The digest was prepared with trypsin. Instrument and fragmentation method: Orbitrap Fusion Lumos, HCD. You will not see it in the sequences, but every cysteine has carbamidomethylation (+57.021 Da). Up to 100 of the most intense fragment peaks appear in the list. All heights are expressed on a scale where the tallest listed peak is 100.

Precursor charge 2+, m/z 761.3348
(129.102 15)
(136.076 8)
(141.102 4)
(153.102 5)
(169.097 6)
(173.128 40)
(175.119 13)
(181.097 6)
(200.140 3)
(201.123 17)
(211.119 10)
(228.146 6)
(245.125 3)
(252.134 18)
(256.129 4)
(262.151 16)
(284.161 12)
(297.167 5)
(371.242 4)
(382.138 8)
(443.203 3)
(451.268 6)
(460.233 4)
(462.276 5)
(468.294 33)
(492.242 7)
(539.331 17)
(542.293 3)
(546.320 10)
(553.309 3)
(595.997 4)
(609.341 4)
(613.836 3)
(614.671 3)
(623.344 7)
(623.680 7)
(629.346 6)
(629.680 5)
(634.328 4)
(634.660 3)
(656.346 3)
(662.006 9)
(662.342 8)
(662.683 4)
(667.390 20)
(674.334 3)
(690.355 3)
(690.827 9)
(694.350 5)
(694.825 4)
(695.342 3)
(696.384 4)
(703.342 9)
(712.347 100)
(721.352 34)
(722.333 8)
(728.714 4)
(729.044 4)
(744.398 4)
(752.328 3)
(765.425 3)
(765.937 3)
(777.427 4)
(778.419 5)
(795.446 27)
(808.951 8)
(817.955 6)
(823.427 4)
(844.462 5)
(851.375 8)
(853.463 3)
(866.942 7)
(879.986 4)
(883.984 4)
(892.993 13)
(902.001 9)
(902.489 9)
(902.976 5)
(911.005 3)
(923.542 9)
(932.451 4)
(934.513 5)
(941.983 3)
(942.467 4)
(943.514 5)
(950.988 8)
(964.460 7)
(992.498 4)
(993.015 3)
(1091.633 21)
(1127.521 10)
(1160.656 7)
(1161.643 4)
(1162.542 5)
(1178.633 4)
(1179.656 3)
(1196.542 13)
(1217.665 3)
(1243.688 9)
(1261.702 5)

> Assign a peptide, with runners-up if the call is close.
ARS(ph)YIETETESR
Chance of being right: 99%

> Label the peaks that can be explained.
136.076,Imm-Y
175.119,y1
211.119,b2-NH3
228.146,b2
245.125,y2-NH3
262.151,y2
297.167,b3-H3PO4
460.233,b4-H3PO4
492.242,y4
712.347,p-H3PO4++
722.333,y6
752.328,p-H2O++
851.375,y7
932.451,b8-H3PO4
964.460,y8
1127.521,y9
1162.542,b10-H3PO4
1196.542,y10-H3PO4

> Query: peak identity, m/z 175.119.
The peak at m/z 175.119 is y1: the last residue (R), charge 1+.

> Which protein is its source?
Ankyrin-2 (Ank2, Q8C8R3), residues 3360 to 3371.

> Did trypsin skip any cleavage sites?
The chain stayed uncut after R2, which makes 1.